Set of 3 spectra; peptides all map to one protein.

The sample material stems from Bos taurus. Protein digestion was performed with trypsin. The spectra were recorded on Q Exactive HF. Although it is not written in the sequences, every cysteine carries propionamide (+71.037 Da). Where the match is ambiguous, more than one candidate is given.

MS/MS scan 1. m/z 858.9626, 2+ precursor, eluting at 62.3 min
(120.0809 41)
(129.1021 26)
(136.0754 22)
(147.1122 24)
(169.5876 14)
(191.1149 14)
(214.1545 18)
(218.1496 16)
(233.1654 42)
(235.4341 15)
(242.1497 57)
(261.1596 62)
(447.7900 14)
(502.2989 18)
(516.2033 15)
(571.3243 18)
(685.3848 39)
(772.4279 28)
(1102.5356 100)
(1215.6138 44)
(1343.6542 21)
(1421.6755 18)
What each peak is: y(1) = 147.1122, y(2) = 218.1496, y(6) = 685.3848, y(7) = 772.4279, y(10) = 1102.5356, y(11) = 1215.6138, y(12) = 1343.6542, b(2) = 261.1596, b(4) = 502.2989, y(1)-H2O = 129.1021, a(2) = 233.1654, int LQ-CO = 214.1545, int LQ = 242.1497, imm. F = 120.0809
Best candidate: FILQISNESPQEIAK
Estimated probability: 0.99

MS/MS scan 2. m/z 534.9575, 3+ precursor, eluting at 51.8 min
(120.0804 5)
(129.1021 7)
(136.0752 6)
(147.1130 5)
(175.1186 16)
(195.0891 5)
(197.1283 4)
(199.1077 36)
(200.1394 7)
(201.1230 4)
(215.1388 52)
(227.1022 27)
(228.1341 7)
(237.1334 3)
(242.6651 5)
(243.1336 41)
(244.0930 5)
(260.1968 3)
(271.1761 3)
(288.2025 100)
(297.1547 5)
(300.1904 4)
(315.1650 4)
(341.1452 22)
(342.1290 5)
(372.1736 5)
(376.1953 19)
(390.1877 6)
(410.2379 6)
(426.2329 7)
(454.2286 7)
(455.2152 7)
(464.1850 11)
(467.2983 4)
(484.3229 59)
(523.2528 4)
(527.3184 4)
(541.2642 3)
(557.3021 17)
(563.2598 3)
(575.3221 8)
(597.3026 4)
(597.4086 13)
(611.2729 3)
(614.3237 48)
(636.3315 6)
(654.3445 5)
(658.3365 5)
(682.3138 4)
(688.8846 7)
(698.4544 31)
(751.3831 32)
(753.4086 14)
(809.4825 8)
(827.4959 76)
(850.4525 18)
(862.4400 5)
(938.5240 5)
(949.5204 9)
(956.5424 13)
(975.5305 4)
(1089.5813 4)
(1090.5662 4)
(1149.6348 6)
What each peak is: y(1) = 175.1186, y(2) = 288.2025, y(5) = 557.3021, y(6) = 614.3237, y(7) = 751.3831, y(7) 2+ = 376.1953, y(8) = 850.4525, y(9) = 949.5204, y(11) = 1149.6348, y(11) 2+ = 575.3221, y(13) 2+ = 688.8846, b(2) = 227.1022, b(3) = 341.1452, b(4) = 454.2286, b(5) = 541.2642, b(6) = 654.3445, b(7) = 753.4086, b(13) 2+ = 658.3365, y(2)-NH3 = 271.1761, y(6)-NH3 = 597.3026, b(5)-H2O = 523.2528, b(6)-H2O = 636.3315, a(2) = 199.1077, a(4) = 426.2329, int HG = 195.0891, int NL-CO = 200.1394, int LS = 201.1230, int NL = 228.1341, int VH = 237.1334, int EN = 244.0930, int NLS-H2O = 297.1547, int SLV = 300.1904, int NLS = 315.1650
Best candidate: PENLSLVVHGPGDLR
Estimated probability: 0.99

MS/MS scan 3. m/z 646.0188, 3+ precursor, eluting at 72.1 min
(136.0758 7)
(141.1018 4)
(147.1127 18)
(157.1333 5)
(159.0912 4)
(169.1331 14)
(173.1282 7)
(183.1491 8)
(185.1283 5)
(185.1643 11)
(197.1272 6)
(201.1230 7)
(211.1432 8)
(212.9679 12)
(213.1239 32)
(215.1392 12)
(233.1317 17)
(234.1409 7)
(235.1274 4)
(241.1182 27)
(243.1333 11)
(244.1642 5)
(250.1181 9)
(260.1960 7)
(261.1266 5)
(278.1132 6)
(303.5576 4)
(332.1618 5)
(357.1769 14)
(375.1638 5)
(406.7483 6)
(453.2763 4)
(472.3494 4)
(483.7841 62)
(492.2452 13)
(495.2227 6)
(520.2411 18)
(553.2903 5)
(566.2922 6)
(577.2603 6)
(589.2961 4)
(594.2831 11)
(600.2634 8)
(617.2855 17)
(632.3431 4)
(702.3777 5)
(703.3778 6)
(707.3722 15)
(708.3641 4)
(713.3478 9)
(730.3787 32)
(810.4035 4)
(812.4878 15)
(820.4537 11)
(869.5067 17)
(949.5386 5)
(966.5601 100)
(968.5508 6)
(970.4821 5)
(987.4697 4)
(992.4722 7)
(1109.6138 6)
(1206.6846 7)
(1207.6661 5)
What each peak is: y(1) = 147.1127, y(2) = 260.1960, y(4) = 472.3494, y(7) = 812.4878, y(7) 2+ = 406.7483, y(8) = 869.5067, y(9) = 966.5601, y(9) 2+ = 483.7841, y(10) = 1109.6138, y(11) = 1206.6846, b(2) = 243.1333, b(3) = 357.1769, b(4) = 520.2411, b(5) = 617.2855, b(6) = 730.3787, b(8) = 970.4821, y(9)-NH3 = 949.5386, b(5)-NH3 = 600.2634, b(6)-NH3 = 713.3478, b(7)-NH3 = 810.4035, a(2) = 215.1392, a(4) = 492.2452, a(5) = 589.2961, a(6) = 702.3777, int PI-CO = 183.1491, int PI = 211.1432, int PE[+14.0157]-CO = 213.1239, int PE[+14.0157] = 241.1182, int NY-CO = 250.1181, int NY = 278.1132, int NYP = 375.1638, int PGPNE = 495.2227, int PGPNEV = 594.2831, imm. Y = 136.0758
Best candidate: LENYPIPE[+14.0157]PGPNEVLLK
Estimated probability: 0.90

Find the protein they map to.
Sorbitol dehydrogenase (SORD, Q58D31).

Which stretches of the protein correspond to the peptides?
PENLSLVVHGPGDLR (6-20), LENYPIPEPGPNEVLLK (21-37), FILQISNESPQEIAK (219-233).

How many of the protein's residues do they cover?
Sequence coverage: 47/356 residues, 13%.